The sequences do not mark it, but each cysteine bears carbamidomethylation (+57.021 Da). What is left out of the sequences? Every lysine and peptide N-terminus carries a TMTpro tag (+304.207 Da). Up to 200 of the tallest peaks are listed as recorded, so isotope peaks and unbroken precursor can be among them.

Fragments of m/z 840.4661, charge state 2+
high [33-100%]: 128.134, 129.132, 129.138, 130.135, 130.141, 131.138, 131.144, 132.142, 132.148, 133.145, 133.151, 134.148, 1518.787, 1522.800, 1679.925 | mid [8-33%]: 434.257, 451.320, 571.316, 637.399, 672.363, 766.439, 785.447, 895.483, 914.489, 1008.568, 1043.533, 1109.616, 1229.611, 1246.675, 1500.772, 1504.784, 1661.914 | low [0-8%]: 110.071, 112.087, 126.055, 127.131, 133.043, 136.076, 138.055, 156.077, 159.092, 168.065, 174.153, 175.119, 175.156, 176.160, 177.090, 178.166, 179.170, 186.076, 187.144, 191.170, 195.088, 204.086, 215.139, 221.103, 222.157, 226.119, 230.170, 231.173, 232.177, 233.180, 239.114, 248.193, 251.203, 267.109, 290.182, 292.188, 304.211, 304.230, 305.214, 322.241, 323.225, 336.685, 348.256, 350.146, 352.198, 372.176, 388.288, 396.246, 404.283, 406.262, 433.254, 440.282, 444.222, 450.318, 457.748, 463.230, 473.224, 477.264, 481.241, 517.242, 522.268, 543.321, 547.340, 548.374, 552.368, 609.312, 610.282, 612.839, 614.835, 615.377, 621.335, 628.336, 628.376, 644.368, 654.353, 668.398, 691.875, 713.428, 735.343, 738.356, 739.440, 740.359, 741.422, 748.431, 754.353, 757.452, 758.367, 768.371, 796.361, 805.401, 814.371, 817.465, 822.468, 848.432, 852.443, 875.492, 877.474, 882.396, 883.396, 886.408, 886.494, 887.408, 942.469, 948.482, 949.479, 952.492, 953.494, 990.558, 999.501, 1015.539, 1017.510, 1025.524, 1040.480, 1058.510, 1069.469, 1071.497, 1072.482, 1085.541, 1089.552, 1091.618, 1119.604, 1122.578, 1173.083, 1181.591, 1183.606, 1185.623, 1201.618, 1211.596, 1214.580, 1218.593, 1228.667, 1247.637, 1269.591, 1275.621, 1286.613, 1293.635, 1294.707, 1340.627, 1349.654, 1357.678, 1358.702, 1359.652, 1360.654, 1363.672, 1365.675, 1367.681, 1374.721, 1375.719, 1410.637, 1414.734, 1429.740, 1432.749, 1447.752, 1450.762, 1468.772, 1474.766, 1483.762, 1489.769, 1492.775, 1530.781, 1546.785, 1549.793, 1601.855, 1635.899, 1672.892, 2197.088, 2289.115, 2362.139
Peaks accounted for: 451.320 = y1 | 637.399 = y2 | 766.439 = y3 | 895.483 = y4 | 1008.568 = y5 | 1109.616 = y6 | 1246.675 = y7 | 434.257 = b1 | 571.316 = b2 | 672.363 = b3 | 785.447 = b4 | 914.489 = b5 | 457.748 = b5++ | 1043.533 = b6 | 522.268 = b6++ | 1229.611 = b7 | 748.431 = y3-H2O | 877.474 = y4-H2O | 990.558 = y5-H2O | 1228.667 = y7-H2O | 614.835 = y7-H2O++ | 654.353 = b3-H2O | 1025.524 = b6-H2O | 1211.596 = b7-H2O | 406.262 = a1 | 543.321 = a2 | 644.368 = a3 | 757.452 = a4 | 886.494 = a5 | 1015.539 = a6 | 1201.618 = a7 | 1679.925 = parent | 352.198 = int. HTI | 372.176 = int. IEE | 473.224 = int. TIEE | 481.241 = int. HTIE | 110.071 = immonium H | 159.092 = immonium W | 305.214 = intact tag | 127.131 = tag reporter | 128.134 = tag reporter | 129.132 = tag reporter | 129.138 = tag reporter | 130.135 = tag reporter | 130.141 = tag reporter | 131.138 = tag reporter | 131.144 = tag reporter | 132.142 = tag reporter | 132.148 = tag reporter | 133.145 = tag reporter | 133.151 = tag reporter | 134.148 = tag reporter
Proposed sequence: EHTIEEWK (confidence 0.99)
Modifications: only the fixed ones
Theoretical neutral mass: 1678.9176 Da
Matched intensity: 77%
Backbone bonds with an ion: 7 of 7
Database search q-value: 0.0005
Precursor neutral mass: 1678.918 Da
Residues the ladder does not order: none

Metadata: Organism: Rattus norvegicus. Sample details: material: hippocampus; time: aged (70 weeks old at start); tmt mix: ethanol gavage and water gavage rats; fraction: 19. The protein sample was treated with trypsin for digestion. Note that the instrument was Q Exactive HF.